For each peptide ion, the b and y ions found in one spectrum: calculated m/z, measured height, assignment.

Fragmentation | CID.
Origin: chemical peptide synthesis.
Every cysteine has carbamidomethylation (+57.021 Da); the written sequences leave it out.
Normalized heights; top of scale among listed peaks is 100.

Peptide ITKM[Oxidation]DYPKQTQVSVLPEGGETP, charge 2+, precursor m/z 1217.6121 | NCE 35
346.161	1	y3
460.204	1	y5
490.269	2	b4
589.246	2	y6
605.296	12	b5
686.299	51	y7
768.360	11	b6
799.383	24	y8
818.424	1	b14²⁺
865.412	1	b7
898.452	1	y9
915.468	1	y17²⁺
923.493	4	b16²⁺
985.484	9	y10
988.014	2	b17²⁺
993.507	4	b8
1045.035	23	b19²⁺
1046.499	9	y19²⁺
1084.552	4	y11
1110.546	40	y20²⁺
1121.566	7	b9
1160.080	7	b21²⁺
1161.070	100	y21²⁺
1222.614	1	b10
1313.658	1	y13
1350.672	3	b11
1441.717	2	y14
1449.741	13	b12
1536.773	5	b13
1569.812	1	y15
1635.841	14	b14
1666.865	11	y16
1748.925	26	b15
1829.928	5	y17

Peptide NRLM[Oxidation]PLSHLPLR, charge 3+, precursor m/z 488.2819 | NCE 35
175.119	12	y1
193.132	1	y3²⁺
249.674	3	y4²⁺
266.139	10	b4²⁺
271.151	4	b2
288.203	5	y2
314.665	16	b5²⁺
318.203	35	y5²⁺
361.719	15	y6²⁺
371.207	15	b6²⁺
384.235	15	b3
385.256	100	y3
414.723	25	b7²⁺
418.261	5	y7²⁺
483.253	28	b8²⁺
498.340	43	y4
531.271	53	b4
539.795	49	b9²⁺
540.305	49	y9²⁺
588.321	7	b10²⁺
596.847	6	y10²⁺
628.324	9	b5
635.399	31	y5
644.863	9	b11²⁺
674.898	2	y11²⁺
722.431	52	y6
741.408	22	b6
828.440	18	b7
835.515	2	y7
932.568	3	y8
965.499	2	b8
1078.583	1	b9
1079.603	1	y9
1192.687	1	y10

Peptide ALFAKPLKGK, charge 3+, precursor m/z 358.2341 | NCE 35
147.113	1	y1
185.128	12	b2
204.134	1	y2
266.168	1	b5²⁺
271.687	1	y5²⁺
332.197	1	b3
332.229	1	y3
335.734	1	y6²⁺
371.237	6	b7²⁺
371.253	6	y7²⁺
403.234	1	b4
444.787	100	y8²⁺
445.313	46	y4
463.795	1	b9²⁺
501.329	5	y9²⁺
531.329	1	b5
542.366	2	y5
670.461	1	y6
741.466	1	b7
741.498	1	y7

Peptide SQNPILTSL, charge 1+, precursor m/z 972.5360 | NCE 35
320.182	1	y3
330.141	2	b3
427.194	2	b4
433.266	1	y4
540.278	18	b5
546.350	1	y5
643.403	66	y6
653.362	71	b6
754.409	100	b7
757.445	21	y7
841.441	61	b8
885.504	1	y8

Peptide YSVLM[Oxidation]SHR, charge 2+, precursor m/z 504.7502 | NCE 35
175.119	23	y1
251.103	17	b2
273.626	2	y4²⁺
312.178	17	y2
330.168	14	y5²⁺
350.171	14	b3
379.703	83	y6²⁺
399.210	71	y3
423.219	59	y7²⁺
546.245	82	y4
610.291	7	b5
659.329	100	y5
697.323	5	b6
758.398	45	y6
834.381	17	b7
845.430	11	y7

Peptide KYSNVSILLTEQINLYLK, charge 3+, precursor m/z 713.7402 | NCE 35
212.134	1	y3²⁺
247.124	1	b4²⁺
260.197	27	y2
292.166	1	b2
325.697	1	y5²⁺
340.174	3	b6²⁺
379.198	7	b3
382.239	2	y6²⁺
396.716	1	b7²⁺
423.260	58	y3
446.269	8	y7²⁺
453.258	13	b8²⁺
493.241	4	b4
509.800	15	b9²⁺
510.790	7	y8²⁺
536.344	29	y4
560.324	23	b10²⁺
561.314	28	y9²⁺
592.309	18	b5
617.856	15	y10²⁺
624.845	23	b11²⁺
650.387	87	y5
674.398	15	y11²⁺
679.341	35	b6
688.875	77	b12²⁺
745.417	63	b13²⁺
763.471	46	y6
774.456	9	y13²⁺
792.425	27	b7
802.438	61	b14²⁺
858.980	98	b15²⁺
881.011	60	y15²⁺
891.530	50	y7
905.509	34	b8
924.527	3	y16²⁺
940.512	100	b16²⁺
1018.593	32	b9
1020.572	30	y8
1119.641	7	b10
1121.620	24	y9
1234.704	6	y10
1248.683	2	b11
1347.788	2	y11
1376.742	1	b12
1848.048	1	y16

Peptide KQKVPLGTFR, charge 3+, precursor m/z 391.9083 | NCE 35
129.084	8	b2²⁺
161.597	1	y2²⁺
175.119	3	y1
193.132	1	b3²⁺
212.121	3	y3²⁺
242.666	3	b4²⁺
257.161	3	b2
291.192	6	b5²⁺
297.174	1	y5²⁺
322.187	6	y2
345.700	72	y6²⁺
347.734	19	b6²⁺
376.245	3	b7²⁺
385.256	4	b3
395.235	2	y7²⁺
423.235	10	y3
426.769	1	b8²⁺
459.282	8	y8²⁺
480.257	100	y4
484.324	11	b4
500.303	10	b9²⁺
523.311	23	y9²⁺
581.377	2	b5
593.341	16	y5
690.393	19	y6
694.461	1	b6
751.482	1	b7
789.462	3	y7
917.557	1	y8

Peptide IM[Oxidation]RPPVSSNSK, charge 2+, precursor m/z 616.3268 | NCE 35
234.145	9	y2
261.127	3	b2
306.170	1	b5²⁺
311.164	1	y6²⁺
348.188	8	y3
359.690	2	y7²⁺
399.221	6	b7²⁺
408.217	1	y8²⁺
417.228	48	b3
435.220	24	y4
442.737	3	b8²⁺
486.267	19	y9²⁺
499.758	15	b9²⁺
514.281	6	b4
522.252	65	y5
543.274	30	b10²⁺
559.785	28	y10²⁺
621.320	1	y6
710.402	51	b6
718.373	2	y7
797.434	26	b7
815.426	100	y8
884.466	14	b8
971.527	14	y9
998.509	27	b9
1085.541	35	b10
1118.562	1	y10